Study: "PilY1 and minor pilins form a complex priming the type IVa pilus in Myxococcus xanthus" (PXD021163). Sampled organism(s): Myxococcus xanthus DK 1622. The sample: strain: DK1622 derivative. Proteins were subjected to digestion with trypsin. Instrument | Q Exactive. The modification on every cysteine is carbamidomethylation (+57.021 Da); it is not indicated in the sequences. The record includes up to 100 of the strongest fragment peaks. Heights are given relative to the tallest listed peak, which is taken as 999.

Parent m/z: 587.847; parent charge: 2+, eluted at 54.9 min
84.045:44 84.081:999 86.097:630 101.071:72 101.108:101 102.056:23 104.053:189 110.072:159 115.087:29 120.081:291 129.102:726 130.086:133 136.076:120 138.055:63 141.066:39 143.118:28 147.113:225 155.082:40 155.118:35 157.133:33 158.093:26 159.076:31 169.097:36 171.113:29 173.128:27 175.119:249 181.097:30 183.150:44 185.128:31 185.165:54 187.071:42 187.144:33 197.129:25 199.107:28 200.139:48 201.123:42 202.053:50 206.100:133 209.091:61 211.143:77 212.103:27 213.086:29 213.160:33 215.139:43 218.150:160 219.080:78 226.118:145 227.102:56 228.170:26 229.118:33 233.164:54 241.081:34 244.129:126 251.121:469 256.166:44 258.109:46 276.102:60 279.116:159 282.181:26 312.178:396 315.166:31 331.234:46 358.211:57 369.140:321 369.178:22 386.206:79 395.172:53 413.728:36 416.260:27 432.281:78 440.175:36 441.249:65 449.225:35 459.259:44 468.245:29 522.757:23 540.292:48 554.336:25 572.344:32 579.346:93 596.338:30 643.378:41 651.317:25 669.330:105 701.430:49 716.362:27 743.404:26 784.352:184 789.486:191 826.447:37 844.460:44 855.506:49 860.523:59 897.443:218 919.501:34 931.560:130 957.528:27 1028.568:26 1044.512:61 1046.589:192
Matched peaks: 84.081: immonium K-NH3; 86.097: immonium L/I; 101.108: a1; 120.081: immonium F; 129.102: y1-H2O; 130.086: y1-NH3; 147.113: y1; 200.139: y2-H2O; 201.123: y2-NH3; 218.150: y2; 226.118: b2-H2O; 227.102: b2-NH3; 244.129: b2; 258.109: int(DAA); 282.181: int(APL); 315.166: b3; 331.234: y3; 358.211: int(PLF); 369.178: b4-NH3; 386.206: b4; 413.728: b8-H2O++; 432.281: y4; 459.259: int(PLFT); 572.344: int(PLFTL); 579.346: y5; 596.338: b6; 643.378: int(PLFTLA); 743.404: b7; 789.486: y7; 826.447: b8-H2O; 844.460: b8; 860.523: y8; 931.560: y9; 957.528: b9; 1028.568: b10; 1046.589: y10
Shortlist: {"KDAAPLFTLAK": "99%"}
Elemental formula: C55H91N13O15; Calculated monoisotopic mass: 1173.6758 Da; Backbone bonds with an ion: 9 of 10; From protein: DofB protein (dofB, Q1D4M7); Taxon: Myxococcus xanthus; Residues the ladder does not order: P5-L6
Another precursor seems to contribute: MFLDELDHR, 2+, precursor 588.28. Ions: 175.119: y1; 279.116: b2; 312.178: y2; 540.292: y4; 669.330: y5; 784.352: y6; 897.443: y7; 1044.512: y8